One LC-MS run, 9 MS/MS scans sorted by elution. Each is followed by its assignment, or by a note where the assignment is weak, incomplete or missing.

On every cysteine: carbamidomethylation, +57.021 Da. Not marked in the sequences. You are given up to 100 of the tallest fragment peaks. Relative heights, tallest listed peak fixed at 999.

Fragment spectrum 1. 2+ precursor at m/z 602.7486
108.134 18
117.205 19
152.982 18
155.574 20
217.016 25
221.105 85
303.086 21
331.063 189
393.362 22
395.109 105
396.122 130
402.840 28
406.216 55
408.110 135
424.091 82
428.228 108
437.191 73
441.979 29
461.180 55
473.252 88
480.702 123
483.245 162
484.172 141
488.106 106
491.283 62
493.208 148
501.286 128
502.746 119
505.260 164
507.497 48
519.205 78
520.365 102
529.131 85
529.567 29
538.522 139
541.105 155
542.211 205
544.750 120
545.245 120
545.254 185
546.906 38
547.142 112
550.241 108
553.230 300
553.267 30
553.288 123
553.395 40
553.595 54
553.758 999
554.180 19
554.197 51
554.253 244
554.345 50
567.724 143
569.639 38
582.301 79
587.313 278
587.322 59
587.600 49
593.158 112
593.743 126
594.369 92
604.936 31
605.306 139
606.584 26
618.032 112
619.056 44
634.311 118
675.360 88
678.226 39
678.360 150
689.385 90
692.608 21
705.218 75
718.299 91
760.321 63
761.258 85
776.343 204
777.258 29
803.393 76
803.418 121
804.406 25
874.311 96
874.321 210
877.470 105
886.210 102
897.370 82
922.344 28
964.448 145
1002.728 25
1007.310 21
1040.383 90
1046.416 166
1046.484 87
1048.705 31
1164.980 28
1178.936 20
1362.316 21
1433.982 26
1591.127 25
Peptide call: ASY(ph)DTSAPNAK
Confidence: 90%
Bond coverage: 4 of 10
Species: Homo sapiens
Identified fragments: precursor-H3PO4(2+) (553.758), y6 (587.313), precursor-H2O(2+) (593.743), b6 (705.218), y8 (803.393), b10-H2O (1040.383), y9 (1046.416)

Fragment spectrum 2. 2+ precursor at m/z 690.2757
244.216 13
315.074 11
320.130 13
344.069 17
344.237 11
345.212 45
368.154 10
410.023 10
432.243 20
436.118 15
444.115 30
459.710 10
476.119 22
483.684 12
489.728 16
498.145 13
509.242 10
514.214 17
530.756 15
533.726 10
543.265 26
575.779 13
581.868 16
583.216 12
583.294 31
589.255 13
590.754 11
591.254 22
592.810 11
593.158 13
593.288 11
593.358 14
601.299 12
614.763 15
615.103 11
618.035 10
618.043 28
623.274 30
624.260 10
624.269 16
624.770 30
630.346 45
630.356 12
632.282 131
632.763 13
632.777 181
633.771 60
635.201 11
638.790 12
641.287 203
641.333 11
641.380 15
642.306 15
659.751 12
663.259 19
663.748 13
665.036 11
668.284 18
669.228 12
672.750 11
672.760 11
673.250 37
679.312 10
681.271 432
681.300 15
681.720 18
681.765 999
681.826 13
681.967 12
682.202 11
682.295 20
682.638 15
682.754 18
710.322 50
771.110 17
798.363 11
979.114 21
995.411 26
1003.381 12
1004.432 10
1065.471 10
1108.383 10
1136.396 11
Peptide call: QRS(ph)MSPTS(ph)TPK
Confidence: 25%
Other possibilities: QRS(ph)MSPT(ph)STPK [20%]; QRSMS(ph)PTS(ph)TPK [15%]; QRS(ph)MS(ph)PTSTPK [15%]
The site of the modification is ambiguous.
Identified fragments (first sequence): y3 (345.212), b4 (583.216), precursor-H3PO4(2+) (641.287), precursor-H2O(2+) (681.271), precursor-NH3(2+) (681.765), y6 (710.322), a9 (1108.383), b9 (1136.396)

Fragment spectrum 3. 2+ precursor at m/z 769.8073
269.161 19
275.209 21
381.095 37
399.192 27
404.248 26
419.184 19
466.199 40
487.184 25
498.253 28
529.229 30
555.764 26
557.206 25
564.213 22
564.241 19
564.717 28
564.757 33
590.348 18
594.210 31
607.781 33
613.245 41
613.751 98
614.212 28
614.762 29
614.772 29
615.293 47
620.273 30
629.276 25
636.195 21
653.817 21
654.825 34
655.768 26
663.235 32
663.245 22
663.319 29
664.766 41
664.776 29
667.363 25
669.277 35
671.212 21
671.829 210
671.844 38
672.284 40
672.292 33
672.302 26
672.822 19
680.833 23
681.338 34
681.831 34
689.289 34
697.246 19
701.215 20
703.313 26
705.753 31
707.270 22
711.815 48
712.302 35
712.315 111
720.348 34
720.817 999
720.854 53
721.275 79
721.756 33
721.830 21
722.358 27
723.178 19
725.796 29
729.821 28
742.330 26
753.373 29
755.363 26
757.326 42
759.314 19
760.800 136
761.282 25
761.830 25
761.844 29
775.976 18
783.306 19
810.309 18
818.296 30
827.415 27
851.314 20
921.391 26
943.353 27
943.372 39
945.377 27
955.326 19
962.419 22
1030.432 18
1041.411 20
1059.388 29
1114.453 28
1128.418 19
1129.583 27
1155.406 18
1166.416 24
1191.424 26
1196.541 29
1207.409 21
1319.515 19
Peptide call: LTVS(ph)DGES(ph)GEEKK
Confidence: 98%
Bond coverage: 4 of 12
Species: Homo sapiens
Identified fragments: y2 (275.209), y3 (404.248), b5-H3PO4 (498.253), y10-H3PO4(2+) (564.213), y10-H3PO4(2+) M+1 (564.717), y11-H3PO4(2+) (613.751), precursor-H3PO4(2+) (720.817), y6 (757.326), precursor-H2O(2+) (760.800), precursor-NH3(2+) (761.282), b8-H3PO4 (851.314), y8 (943.372), b11-H3PO4 (1166.416), y10-H2O (1207.409)

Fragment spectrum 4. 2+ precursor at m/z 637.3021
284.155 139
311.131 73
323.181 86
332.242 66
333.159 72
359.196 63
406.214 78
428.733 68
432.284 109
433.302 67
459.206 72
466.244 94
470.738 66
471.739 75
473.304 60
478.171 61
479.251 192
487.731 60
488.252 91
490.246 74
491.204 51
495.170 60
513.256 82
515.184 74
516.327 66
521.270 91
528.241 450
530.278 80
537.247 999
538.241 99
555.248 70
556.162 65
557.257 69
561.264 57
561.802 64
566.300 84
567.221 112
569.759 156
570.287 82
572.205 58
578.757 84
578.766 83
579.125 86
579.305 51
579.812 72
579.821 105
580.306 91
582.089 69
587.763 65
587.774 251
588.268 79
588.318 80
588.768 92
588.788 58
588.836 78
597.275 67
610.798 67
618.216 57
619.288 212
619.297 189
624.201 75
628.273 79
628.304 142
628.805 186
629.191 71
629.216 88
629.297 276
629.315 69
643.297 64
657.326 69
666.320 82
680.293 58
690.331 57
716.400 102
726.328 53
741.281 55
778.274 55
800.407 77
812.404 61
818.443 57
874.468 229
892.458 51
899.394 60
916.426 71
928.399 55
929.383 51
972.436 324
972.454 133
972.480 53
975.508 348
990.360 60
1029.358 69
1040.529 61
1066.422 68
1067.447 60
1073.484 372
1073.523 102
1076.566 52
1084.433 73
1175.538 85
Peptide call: VTTGTS(ph)NTTAIK
Confidence: 75%
Other possibilities: VTTGTSNT(ph)TAIK [15%]; VTTGT(ph)SNTTAIK [10%]
The site of the modification is ambiguous.
Species: Homo sapiens
Identified fragments (first sequence): b3-H2O (284.155), b4 (359.196), y4 (432.284), y10-H3PO4(2+) (488.252), y10-H2O(2+) (528.241), y10(2+) (537.247), y11-H2O(2+) (578.766), y11(2+) (587.774), precursor-H3PO4(2+) (588.318), precursor-H2O(2+) (628.304), precursor-H2O(2+) M+1 (628.805), b7-H3PO4 (643.297), y7-H3PO4 (716.400), b7 (741.281), y9-H3PO4 (874.468), b10-H3PO4 (916.426), y9 (972.436), y10-H3PO4 (975.508), y10 (1073.484), y11-H3PO4 (1076.566)

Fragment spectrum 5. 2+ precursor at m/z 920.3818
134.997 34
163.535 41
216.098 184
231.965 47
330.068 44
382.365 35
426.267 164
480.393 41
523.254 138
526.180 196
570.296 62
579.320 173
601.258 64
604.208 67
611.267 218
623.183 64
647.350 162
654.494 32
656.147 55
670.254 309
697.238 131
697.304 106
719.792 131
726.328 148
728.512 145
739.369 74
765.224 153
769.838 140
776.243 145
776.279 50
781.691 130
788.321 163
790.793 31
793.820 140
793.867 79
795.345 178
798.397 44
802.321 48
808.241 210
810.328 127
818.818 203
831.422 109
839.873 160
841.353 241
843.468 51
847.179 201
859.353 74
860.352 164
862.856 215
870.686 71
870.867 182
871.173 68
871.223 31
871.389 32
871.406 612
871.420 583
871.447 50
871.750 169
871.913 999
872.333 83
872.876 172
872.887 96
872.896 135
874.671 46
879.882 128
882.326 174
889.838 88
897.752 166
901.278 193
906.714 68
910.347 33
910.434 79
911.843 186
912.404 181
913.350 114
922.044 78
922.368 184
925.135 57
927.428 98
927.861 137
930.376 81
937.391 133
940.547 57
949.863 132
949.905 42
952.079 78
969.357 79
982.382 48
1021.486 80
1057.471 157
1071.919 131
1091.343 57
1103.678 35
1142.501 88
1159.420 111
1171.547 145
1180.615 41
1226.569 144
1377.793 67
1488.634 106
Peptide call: LAAVAQDEEENPSRS(ph)SG
Confidence: 45%
Other possibilities: LAAVAQDEEENPSRSS(ph)G [30%]; LAAVAQDEEENPS(ph)RSSG [10%]
The site of the modification is ambiguous.
Species: Homo sapiens
Identified fragments (first sequence): y3 (330.068), b5 (426.267), y6 (670.254), b8 (798.397), precursor-H3PO4(2+) (871.406), y8 (913.350), b9 (927.428)

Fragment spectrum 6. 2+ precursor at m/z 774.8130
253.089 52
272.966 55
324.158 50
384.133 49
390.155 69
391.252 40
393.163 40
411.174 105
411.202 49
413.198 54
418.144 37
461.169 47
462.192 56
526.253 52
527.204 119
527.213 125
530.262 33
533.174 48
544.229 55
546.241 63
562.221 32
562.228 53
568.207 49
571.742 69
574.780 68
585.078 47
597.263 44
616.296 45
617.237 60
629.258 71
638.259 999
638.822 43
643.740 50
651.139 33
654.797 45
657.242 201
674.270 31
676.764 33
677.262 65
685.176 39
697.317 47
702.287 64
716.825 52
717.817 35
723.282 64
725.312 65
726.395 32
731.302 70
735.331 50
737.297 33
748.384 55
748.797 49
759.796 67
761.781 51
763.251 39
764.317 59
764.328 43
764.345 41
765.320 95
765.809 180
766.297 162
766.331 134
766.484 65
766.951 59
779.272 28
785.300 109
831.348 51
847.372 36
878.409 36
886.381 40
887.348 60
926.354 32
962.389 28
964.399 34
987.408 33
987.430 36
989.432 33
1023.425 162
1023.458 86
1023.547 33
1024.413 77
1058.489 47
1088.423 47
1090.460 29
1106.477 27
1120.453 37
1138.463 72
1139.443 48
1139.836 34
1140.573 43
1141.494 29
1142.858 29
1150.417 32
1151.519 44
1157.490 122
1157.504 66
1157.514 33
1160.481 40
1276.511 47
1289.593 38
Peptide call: SWHDMQTTTAY(ph)K
Confidence: 99%
Bond coverage: 7 of 11
Species: Homo sapiens
Identified fragments: int HDM (384.133), b6(2+) (393.163), b3 (411.174), y4 (562.228), b10-NH3(2+) (571.742), y10-H2O(2+) (629.258), y10(2+) (638.259), b5 (657.242), y11(2+) (731.302), y6 (764.317), precursor-H2O(2+) (765.809), precursor-NH3(2+) (766.297), b6 (785.300), b8 (987.408), y8 (1023.425), y9-H2O (1120.453), y9 (1138.463), b10-H2O (1141.494)

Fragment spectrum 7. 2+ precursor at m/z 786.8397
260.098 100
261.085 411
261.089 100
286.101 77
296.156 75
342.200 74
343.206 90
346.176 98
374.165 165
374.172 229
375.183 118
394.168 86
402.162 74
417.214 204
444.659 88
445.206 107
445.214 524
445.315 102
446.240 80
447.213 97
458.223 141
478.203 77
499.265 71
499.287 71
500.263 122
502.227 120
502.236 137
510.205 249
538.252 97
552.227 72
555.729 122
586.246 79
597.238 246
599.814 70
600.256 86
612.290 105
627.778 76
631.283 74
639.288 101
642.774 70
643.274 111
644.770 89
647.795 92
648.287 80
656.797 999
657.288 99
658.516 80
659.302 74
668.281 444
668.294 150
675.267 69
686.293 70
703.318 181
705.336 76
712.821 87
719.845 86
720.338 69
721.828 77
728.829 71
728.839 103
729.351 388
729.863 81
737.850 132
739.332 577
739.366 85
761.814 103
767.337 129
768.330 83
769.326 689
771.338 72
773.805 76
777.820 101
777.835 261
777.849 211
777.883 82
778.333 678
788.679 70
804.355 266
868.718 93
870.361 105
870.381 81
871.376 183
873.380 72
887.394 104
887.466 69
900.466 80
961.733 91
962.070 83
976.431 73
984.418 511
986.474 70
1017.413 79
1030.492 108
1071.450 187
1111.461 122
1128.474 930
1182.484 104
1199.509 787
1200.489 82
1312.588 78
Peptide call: MELAGSNTTASS(ph)PAR
Confidence: 95%
Bond coverage: 11 of 14
Species: Homo sapiens
Identified fragments: b2 (261.089), y3 (343.206), a3 (346.176), b3 (374.172), a4 (417.214), b4 (445.214), y5-H3PO4 (499.265), b5 (502.236), y4 (510.205), y11-H2O(2+) (555.729), y5 (597.238), y12(2+) (600.256), y13-H2O(2+) (647.795), y13-NH3(2+) (648.287), y13(2+) (656.797), y6 (668.281), b7-NH3 (686.293), b7 (703.318), precursor-H3PO4(2+) (737.850), y7 (769.326), precursor-H2O(2+) (777.835), precursor-NH3(2+) (778.333), b8 (804.355), y8 (870.381), b9-H2O (887.394), b10 (976.431), y9 (984.418), y11-H3PO4 (1030.492), y10 (1071.450), y11-NH3 (1111.461), y11 (1128.474), y12-NH3 (1182.484), y12 (1199.509), y13 (1312.588)

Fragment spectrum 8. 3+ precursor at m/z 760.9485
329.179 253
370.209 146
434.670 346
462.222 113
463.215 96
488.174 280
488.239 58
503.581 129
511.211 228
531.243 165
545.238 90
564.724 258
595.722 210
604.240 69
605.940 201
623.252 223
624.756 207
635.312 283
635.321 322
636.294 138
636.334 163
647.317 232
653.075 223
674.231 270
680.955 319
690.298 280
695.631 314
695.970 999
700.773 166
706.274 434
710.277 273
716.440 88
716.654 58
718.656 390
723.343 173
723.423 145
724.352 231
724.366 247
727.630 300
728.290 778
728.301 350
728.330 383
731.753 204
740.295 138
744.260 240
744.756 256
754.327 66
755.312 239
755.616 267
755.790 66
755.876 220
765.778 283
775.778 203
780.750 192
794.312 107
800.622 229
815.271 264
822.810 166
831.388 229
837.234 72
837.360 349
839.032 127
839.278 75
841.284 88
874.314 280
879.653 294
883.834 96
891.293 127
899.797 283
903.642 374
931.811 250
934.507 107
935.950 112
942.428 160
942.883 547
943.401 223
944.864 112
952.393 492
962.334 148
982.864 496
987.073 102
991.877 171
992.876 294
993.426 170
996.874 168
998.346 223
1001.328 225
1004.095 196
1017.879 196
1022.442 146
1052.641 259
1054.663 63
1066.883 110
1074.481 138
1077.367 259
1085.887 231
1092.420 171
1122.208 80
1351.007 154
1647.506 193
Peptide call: LSS(ph)SDRYSDAS(ph)DDSFSEPR
Confidence: 25%
Other possibilities: LSSS(ph)DRYSDAS(ph)DDSFSEPR [20%]; LSSSDRYS(ph)DAS(ph)DDSFSEPR [20%]; LS(ph)SSDRYSDAS(ph)DDSFSEPR [15%]
The site of the modification is ambiguous.
Identified fragments (first sequence): y4 (488.239), y9-H3PO4(2+) (511.211), y10(2+) (595.722), y11-H3PO4(2+) (604.240), y5 (635.312), precursor-H3PO4(3+) (728.290), y7 (837.360), b16-H2O(2+) (931.811), y8 (952.393), y17-H3PO4(2+) (991.877), b9-H3PO4 (993.426)

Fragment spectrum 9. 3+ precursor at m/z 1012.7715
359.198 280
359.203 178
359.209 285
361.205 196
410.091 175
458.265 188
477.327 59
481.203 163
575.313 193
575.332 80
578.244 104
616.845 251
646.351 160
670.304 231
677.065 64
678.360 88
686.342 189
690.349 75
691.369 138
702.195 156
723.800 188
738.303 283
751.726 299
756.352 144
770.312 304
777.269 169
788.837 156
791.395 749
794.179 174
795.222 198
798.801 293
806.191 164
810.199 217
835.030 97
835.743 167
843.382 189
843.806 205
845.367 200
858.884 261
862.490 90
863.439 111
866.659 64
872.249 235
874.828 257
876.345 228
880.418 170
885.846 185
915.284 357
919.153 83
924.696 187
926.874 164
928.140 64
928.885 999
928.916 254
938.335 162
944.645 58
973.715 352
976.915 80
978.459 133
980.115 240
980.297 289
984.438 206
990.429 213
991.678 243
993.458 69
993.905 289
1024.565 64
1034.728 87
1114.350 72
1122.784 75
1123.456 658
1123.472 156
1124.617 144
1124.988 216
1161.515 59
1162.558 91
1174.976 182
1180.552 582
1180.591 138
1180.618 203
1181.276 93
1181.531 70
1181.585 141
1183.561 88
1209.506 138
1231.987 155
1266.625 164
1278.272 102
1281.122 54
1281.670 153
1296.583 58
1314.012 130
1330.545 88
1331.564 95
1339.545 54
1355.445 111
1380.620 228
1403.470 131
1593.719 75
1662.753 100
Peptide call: GIQLYDTPYEPEGQSVDS(ph)DSESTVSPR
Confidence: 45%
Other possibilities: GIQLYDTPYEPEGQSVDSDS(ph)ESTVSPR [30%]; GIQLYDTPYEPEGQS(ph)VDSDSESTVSPR [15%]
The site of the modification is ambiguous.
Species: Homo sapiens
Identified fragments (first sequence): y3 (359.203), y4 (458.265), b5 (575.313), y6 (646.351), b6 (690.349), b7 (791.395), y17(2+) (928.885), precursor-H3PO4(3+) (980.115), y20(2+) (1123.456), y21-H3PO4(2+) (1124.988), y11-H3PO4 (1161.515), b10-H2O (1162.558), b10 (1180.552)

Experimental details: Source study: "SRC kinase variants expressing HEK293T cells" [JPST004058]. Sample source (organism): Homo sapiens. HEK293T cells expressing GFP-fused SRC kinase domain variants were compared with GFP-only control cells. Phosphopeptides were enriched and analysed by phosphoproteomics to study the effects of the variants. Lysate digested with EasyPep Mini kit; phosphopeptides enriched with High-Select TiO2 kit; LC-MS/MS. The sample: strain: HEK293T; material: cell lysate; extract: TiO2 phosphopeptide enrichment. Digest: trypsin.